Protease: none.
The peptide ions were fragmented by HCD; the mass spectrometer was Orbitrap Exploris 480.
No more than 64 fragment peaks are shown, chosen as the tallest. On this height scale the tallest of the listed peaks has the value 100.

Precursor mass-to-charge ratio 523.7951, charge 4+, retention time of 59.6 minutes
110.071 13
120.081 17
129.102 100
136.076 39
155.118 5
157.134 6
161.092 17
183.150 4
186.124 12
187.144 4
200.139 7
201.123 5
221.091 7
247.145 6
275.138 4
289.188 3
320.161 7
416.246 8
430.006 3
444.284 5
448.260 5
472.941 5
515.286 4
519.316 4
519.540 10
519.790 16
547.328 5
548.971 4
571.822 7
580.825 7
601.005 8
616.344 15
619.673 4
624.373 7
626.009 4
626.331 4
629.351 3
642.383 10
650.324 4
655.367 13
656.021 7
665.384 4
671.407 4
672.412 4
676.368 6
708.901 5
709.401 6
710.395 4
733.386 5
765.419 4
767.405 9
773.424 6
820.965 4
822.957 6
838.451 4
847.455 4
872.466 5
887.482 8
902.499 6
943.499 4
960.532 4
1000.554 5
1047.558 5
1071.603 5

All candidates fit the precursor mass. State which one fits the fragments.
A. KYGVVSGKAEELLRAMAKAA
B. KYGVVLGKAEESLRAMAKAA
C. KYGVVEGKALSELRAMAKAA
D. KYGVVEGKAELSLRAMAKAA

Best fit: C

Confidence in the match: 0.99
Assigned peaks:
136.076,imm. Y
161.092,y2
275.138,b2-NH3
289.188,y3
320.161,internal YGV
416.246,y8++
448.260,b4
472.941,y14+++
515.286,y10-H2O++
519.540,precursor-NH3++++
519.790,precursor-NH3++++ M+1
547.328,b5
548.971,y16+++
571.822,y11-H2O++
580.825,y11++
601.005,y18+++
616.344,y12++
655.367,y19+++
676.368,b6
708.901,y14++
709.401,y14++ M+1
733.386,b7
773.424,y15++
822.957,y16++
902.499,b17++
943.499,y9-NH3
960.532,y9
1047.558,y10